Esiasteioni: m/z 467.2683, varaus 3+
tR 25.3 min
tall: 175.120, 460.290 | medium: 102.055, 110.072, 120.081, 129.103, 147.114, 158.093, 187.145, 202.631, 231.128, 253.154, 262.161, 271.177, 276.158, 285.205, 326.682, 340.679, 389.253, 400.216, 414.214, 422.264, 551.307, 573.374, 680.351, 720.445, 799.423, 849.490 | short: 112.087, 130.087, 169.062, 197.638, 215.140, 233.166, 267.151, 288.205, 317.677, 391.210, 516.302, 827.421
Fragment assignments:
175.120,y1
288.205,y2
389.253,y3
460.290,y4
573.374,y5
720.445,y6
849.490,y7
285.205,b2
422.264,b3
551.307,b4
276.158,b4++
680.351,b5
340.679,b5++
827.421,b6
414.214,b6++
158.093,y1-NH3
271.177,y2-NH3
202.631,b3-H2O++
267.151,b4-H2O++
799.423,a6
187.145,internal TI-CO
215.140,internal TI
102.055,Imm-E
110.072,Imm-H
112.087,Imm-R-NH3
120.081,Imm-F
Peptide call: RKHEEFIATIR
ID confidence: almost certain
Other contenders: -
Matched intensity: 75%
Protein: Zinc finger C2HC domain-containing protein 1A (ZC2HC1A, Q96GY0)
Position in protein: 82-92
Protein's organism: Homo sapiens
Measured neutral mass: 1398.783 Da

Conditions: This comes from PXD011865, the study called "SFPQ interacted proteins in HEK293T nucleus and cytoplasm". Sample organism: Homo sapiens. Sample details: strain: HEK293T; material: cytoplasmic fraction; extract: anti-SFPQ immunoprecipitation. Protein cleavage by trypsin. Spectra from LTQ Orbitrap Elite, fragmentation method HCD.